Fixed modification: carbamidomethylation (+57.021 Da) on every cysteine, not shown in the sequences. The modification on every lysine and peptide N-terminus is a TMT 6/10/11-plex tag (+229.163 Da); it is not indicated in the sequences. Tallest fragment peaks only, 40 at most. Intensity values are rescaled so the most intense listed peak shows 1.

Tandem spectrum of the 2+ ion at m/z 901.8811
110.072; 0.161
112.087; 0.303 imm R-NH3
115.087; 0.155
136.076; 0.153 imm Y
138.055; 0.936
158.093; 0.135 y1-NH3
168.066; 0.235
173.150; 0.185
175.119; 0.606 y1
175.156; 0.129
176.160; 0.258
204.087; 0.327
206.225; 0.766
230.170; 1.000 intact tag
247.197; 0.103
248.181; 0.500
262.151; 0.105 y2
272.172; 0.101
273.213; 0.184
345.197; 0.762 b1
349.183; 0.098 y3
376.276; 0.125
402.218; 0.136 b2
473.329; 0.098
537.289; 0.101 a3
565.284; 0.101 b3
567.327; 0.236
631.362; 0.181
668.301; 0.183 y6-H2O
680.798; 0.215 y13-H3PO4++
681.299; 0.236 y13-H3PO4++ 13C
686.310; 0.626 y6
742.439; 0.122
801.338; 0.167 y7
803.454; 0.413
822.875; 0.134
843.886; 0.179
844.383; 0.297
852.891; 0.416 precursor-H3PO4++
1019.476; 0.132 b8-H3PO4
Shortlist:
#1 DGYGGS(+79.97)RDSYSSSR (confidence 0.98)
Precursor error: +0.3 ppm | Precursor neutral mass: 1801.748 Da | Stretches of unproven order: G4-R7, S9-S11

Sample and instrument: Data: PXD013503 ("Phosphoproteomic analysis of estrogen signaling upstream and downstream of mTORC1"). The sample was obtained from Homo sapiens. Sample conditions: strain: MCF-7; material: cells; mixed conditions: estrogen; estrogen plus rapamycin. Spectra from Q Exactive.